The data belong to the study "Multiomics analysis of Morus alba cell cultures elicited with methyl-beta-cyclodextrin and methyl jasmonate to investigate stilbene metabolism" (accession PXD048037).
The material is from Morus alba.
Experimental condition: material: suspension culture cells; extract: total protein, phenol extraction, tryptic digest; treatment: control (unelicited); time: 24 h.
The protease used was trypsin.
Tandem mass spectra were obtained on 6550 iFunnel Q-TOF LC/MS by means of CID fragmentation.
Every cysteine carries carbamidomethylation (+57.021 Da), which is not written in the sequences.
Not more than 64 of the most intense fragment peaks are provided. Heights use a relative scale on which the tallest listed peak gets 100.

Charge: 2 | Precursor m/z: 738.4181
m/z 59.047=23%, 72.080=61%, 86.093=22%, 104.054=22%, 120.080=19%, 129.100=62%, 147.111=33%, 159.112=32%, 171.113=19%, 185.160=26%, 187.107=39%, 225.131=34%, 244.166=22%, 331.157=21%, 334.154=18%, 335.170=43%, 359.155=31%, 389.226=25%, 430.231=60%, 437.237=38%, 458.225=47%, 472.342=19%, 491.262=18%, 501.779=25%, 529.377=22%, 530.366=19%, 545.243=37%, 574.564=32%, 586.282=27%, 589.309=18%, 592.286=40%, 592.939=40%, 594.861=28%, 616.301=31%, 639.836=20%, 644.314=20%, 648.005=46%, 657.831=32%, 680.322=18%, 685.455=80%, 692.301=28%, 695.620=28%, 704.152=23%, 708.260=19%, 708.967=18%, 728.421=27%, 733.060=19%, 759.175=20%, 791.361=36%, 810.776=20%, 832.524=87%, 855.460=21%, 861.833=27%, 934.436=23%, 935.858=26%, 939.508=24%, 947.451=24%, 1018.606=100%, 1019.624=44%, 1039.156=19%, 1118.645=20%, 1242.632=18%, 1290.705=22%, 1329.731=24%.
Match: VSGDVWFGVGIVLK
Certainty: 0.99
Modified residues: none
Error: +2.2 ppm
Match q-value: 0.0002
Observed mass: 1474.822 Da
Stretches of unproven order: V1-S2, G3-D4, G8-V9, I11-L13
Fragment matches:
1018.606: y9
832.524: y8
685.455: y7
72.080: immonium V
430.231: a5
458.225: b5
187.107: b2
791.361: b7
147.111: y1
159.112: a2
359.155: b4
947.451: b9
1329.731: b13
529.377: y5
644.314: b6
120.080: immonium F
472.342: y4